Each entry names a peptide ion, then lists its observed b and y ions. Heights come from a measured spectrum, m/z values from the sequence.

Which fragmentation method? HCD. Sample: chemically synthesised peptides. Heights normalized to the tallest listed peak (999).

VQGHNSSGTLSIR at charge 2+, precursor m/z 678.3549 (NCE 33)
m=175.119 h=242 y1
m=228.134 h=241 b2
m=285.156 h=75 b3
m=288.203 h=54 y2
m=375.235 h=135 y3
m=422.215 h=205 b4
m=488.319 h=70 y4
m=491.241 h=53 b10 2+
m=534.757 h=5 b11 2+
m=536.281 h=665 y10 2+
m=564.791 h=674 y11 2+
m=589.367 h=47 y5
m=623.290 h=67 b6
m=628.821 h=211 y12 2+
m=646.388 h=225 y6
m=710.322 h=24 b7
m=733.420 h=323 y7
m=767.343 h=10 b8
m=820.452 h=653 y8
m=868.391 h=21 b9
m=934.495 h=999 y9
m=981.475 h=25 b10
m=1068.507 h=20 b11
m=1071.554 h=103 y10
m=1128.576 h=575 y11
m=1181.591 h=10 b12
m=1256.634 h=14 y12

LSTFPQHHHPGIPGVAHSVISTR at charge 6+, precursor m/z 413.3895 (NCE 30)
m=175.119 h=196 y1
m=182.103 h=28 y3 2+
m=201.123 h=130 b2
m=238.645 h=9 y4 2+
m=276.167 h=213 y2
m=302.171 h=14 b3
m=363.199 h=999 y3
m=375.212 h=23 y11 3+
m=400.225 h=65 y7 2+
m=413.872 h=26 b11 3+
m=435.743 h=63 y8 2+
m=449.239 h=15 b4
m=451.567 h=13 b12 3+
m=476.283 h=89 y4
m=502.925 h=13 b14 3+
m=513.788 h=52 y10 2+
m=543.267 h=27 b9 2+
m=562.315 h=90 y11 2+
m=575.351 h=36 y5
m=605.313 h=16 b17 3+
m=620.305 h=151 b11 2+
m=662.383 h=129 y6
m=676.847 h=58 b12 2+
m=695.894 h=10 y14 2+
m=753.884 h=20 b14 2+
m=799.442 h=25 y7
m=803.418 h=20 b15 2+
m=838.936 h=31 b16 2+
m=870.479 h=17 y8
m=948.469 h=10 b8
m=1085.528 h=9 b9

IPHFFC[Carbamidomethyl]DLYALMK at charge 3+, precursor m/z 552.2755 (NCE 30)
m=147.113 h=164 y1
m=278.153 h=363 y2
m=313.173 h=60 y5 2+
m=369.715 h=32 y6 2+
m=391.237 h=236 y3
m=459.202 h=222 b7 2+
m=462.274 h=552 y4
m=495.271 h=104 b4
m=507.243 h=21 y8 2+
m=625.338 h=999 y5
m=642.340 h=111 b5
m=722.841 h=106 y11 2+
m=738.422 h=209 y6
m=771.368 h=246 y12 2+
m=802.370 h=21 b6
m=853.449 h=240 y7
m=917.397 h=643 b7
m=1013.479 h=71 y8
m=1030.481 h=194 b8
m=1160.548 h=22 y9
m=1307.616 h=62 y10

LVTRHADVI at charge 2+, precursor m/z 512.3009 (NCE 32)
m=132.102 h=59 y1
m=213.160 h=81 b2
m=231.170 h=56 y2
m=304.187 h=38 b5 2+
m=314.207 h=4 b3
m=339.706 h=37 b6 2+
m=346.197 h=3 y3
m=397.219 h=999 b7 2+
m=406.225 h=12 y7 2+
m=446.754 h=157 b8 2+
m=455.759 h=42 y8 2+
m=470.309 h=50 b4
m=554.293 h=11 y5
m=607.367 h=56 b5
m=678.405 h=51 b6
m=710.394 h=21 y6
m=793.432 h=378 b7
m=811.442 h=261 y7
m=892.500 h=74 b8
m=910.510 h=66 y8

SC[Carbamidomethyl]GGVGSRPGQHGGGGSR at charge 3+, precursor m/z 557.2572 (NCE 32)
m=175.119 h=9 y1
m=248.070 h=157 b2
m=305.091 h=23 b3
m=314.152 h=25 y7 2+
m=362.113 h=40 b4
m=455.218 h=7 y10 2+
m=461.181 h=17 b5
m=490.237 h=63 y6
m=533.268 h=21 y11 2+
m=576.784 h=47 y12 2+
m=590.767 h=7 b12 2+
m=605.295 h=427 y13 2+
m=627.296 h=10 y7
m=654.829 h=90 y14 2+
m=683.340 h=208 y15 2+
m=711.851 h=999 y16 2+
m=761.336 h=11 b8
m=791.866 h=24 y17 2+
m=909.429 h=23 y10
m=1043.469 h=10 b11

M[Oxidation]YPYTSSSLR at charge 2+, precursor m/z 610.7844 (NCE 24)
m=175.119 h=9 y1
m=288.203 h=3 y2
m=311.106 h=298 b2
m=375.235 h=6 y3
m=407.209 h=2 y7 2+
m=408.159 h=24 b3
m=455.735 h=337 y8 2+
m=462.267 h=12 y4
m=537.267 h=20 y9 2+
m=549.299 h=47 y5
m=571.222 h=13 b4
m=650.347 h=76 y6
m=672.270 h=8 b5
m=759.302 h=2 b6
m=813.410 h=54 y7
m=910.463 h=999 y8
m=1073.526 h=20 y9

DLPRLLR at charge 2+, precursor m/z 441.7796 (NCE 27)
m=175.119 h=83 y1
m=229.118 h=29 b2
m=288.203 h=6 y2
m=327.724 h=107 y5 2+
m=384.266 h=999 y6 2+
m=401.287 h=12 y3
m=482.272 h=6 b4
m=595.356 h=7 b5
m=654.441 h=14 y5
m=708.440 h=54 b6

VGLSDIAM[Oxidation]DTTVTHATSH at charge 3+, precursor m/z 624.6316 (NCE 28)
m=156.077 h=628 y1
m=157.097 h=233 b2
m=243.109 h=194 y2
m=270.181 h=195 b3
m=276.630 h=41 y5 2+
m=327.154 h=65 y6 2+
m=344.156 h=108 y3
m=357.213 h=74 b4
m=376.688 h=21 y7 2+
m=415.194 h=168 y4
m=427.212 h=33 y8 2+
m=472.240 h=173 b5
m=477.736 h=73 y9 2+
m=535.249 h=128 y10 2+
m=552.253 h=216 y5
m=585.324 h=39 b6
m=608.767 h=369 y11 2+
m=644.285 h=999 y12 2+
m=653.300 h=378 y6
m=700.827 h=372 y13 2+
m=752.369 h=172 y7
m=758.341 h=461 y14 2+
m=801.857 h=932 y15 2+
m=853.416 h=211 y8
m=858.399 h=160 y16 2+
m=858.909 h=285 b17 2+
m=886.910 h=527 y17 2+
m=954.464 h=152 y9
m=1069.491 h=241 y10
m=1216.526 h=121 y11
m=1287.563 h=124 y12

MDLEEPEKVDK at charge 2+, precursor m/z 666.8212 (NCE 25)
m=147.113 h=182 y1
m=247.075 h=511 b2
m=262.140 h=210 y2
m=358.203 h=5 y6 2+
m=360.159 h=313 b3
m=361.208 h=91 y3
m=422.724 h=23 y7 2+
m=487.245 h=39 y8 2+
m=489.201 h=247 b4
m=489.303 h=108 y4
m=543.787 h=999 y9 2+
m=593.768 h=20 b10 2+
m=601.301 h=368 y10 2+
m=618.244 h=212 b5
m=618.346 h=26 y5
m=715.398 h=912 y6
m=844.339 h=27 b7
m=844.441 h=389 y7
m=972.434 h=19 b8
m=973.484 h=329 y8
m=1071.503 h=97 b9
m=1086.568 h=148 y9
m=1186.530 h=139 b10
m=1201.595 h=103 y10

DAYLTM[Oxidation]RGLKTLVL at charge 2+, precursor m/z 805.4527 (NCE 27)
m=132.102 h=16 y1
m=187.071 h=182 b2
m=231.170 h=253 y2
m=344.254 h=35 y3
m=350.135 h=999 b3
m=445.302 h=70 y4
m=462.716 h=10 b8 2+
m=463.219 h=200 b4
m=519.258 h=25 b9 2+
m=564.266 h=83 b5
m=573.397 h=142 y5
m=574.347 h=35 y10 2+
m=583.305 h=75 b10 2+
m=630.889 h=84 y11 2+
m=633.829 h=877 b11 2+
m=690.371 h=757 b12 2+
m=712.421 h=109 y12 2+
m=739.905 h=611 b13 2+
m=743.503 h=16 y7
m=747.939 h=196 y13 2+
m=867.403 h=96 b7
m=899.604 h=19 y8
m=924.424 h=43 b8
m=1037.508 h=630 b9
m=1046.639 h=25 y9
m=1147.687 h=99 y10
m=1165.603 h=251 b10
m=1260.771 h=48 y11
m=1266.651 h=49 b11
m=1379.735 h=28 b12

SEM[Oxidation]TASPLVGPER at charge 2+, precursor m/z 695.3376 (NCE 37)
m=175.119 h=217 y1
m=217.082 h=238 b2
m=304.162 h=10 y2
m=364.117 h=170 b3
m=384.224 h=34 y7 2+
m=401.214 h=103 y3
m=427.740 h=4 y8 2+
m=458.236 h=737 y4
m=465.165 h=53 b4
m=536.202 h=21 b5
m=557.304 h=225 y5
m=623.234 h=12 b6
m=670.388 h=80 y6
m=767.441 h=999 y7
m=833.371 h=3 b8
m=854.473 h=779 y8
m=925.510 h=382 y9
m=1026.558 h=324 y10
m=1173.593 h=15 y11

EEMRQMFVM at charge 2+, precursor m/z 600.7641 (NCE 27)
m=150.058 h=445 y1
m=249.127 h=333 y2
m=259.092 h=34 b2
m=337.650 h=19 b5 2+
m=396.195 h=22 y3
m=403.170 h=112 b6 2+
m=476.704 h=160 b7 2+
m=526.239 h=25 b8 2+
m=527.236 h=7 y4
m=546.234 h=34 b4
m=674.293 h=74 b5
m=805.333 h=414 b6
m=811.395 h=32 y6
m=942.436 h=69 y7
m=952.402 h=999 b7
m=1051.470 h=476 b8
m=1071.478 h=5 y8

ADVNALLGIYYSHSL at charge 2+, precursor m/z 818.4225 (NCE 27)
m=110.071 h=16 imm. H
m=132.102 h=8 y1
m=187.071 h=37 b2
m=219.134 h=12 y2
m=286.140 h=85 b3
m=356.193 h=197 y3
m=400.183 h=172 b4
m=443.225 h=280 y4
m=471.220 h=393 b5
m=526.774 h=5 y9 2+
m=584.304 h=327 b6
m=606.288 h=236 y5
m=675.856 h=5 y12 2+
m=697.388 h=132 b7
m=725.390 h=4 y13 2+
m=754.409 h=87 b8
m=769.352 h=429 y6
m=867.493 h=44 b9
m=882.436 h=119 y7
m=939.457 h=999 y8
m=1030.557 h=15 b10
m=1052.541 h=623 y9
m=1165.625 h=327 y10
m=1193.620 h=5 b11
m=1236.662 h=135 y11
m=1350.705 h=98 y12
m=1449.774 h=7 y13

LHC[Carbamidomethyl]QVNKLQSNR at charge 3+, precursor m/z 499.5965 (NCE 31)
m=175.119 h=56 y1
m=251.150 h=575 b2
m=270.123 h=14 b4 2+
m=289.162 h=16 y2
m=309.172 h=38 y5 2+
m=373.219 h=63 y6 2+
m=376.194 h=189 y3
m=411.181 h=74 b3
m=430.241 h=66 y7 2+
m=440.727 h=49 b7 2+
m=479.775 h=29 y8 2+
m=497.269 h=56 b8 2+
m=504.252 h=526 y4
m=539.240 h=90 b4
m=543.804 h=61 y9 2+
m=561.298 h=28 b9 2+
m=617.337 h=434 y5
m=623.820 h=999 y10 2+
m=638.308 h=103 b5
m=692.349 h=209 y11 2+
m=745.432 h=84 y6
m=752.351 h=81 b6
m=859.474 h=141 y7
m=880.446 h=43 b7
m=958.543 h=67 y8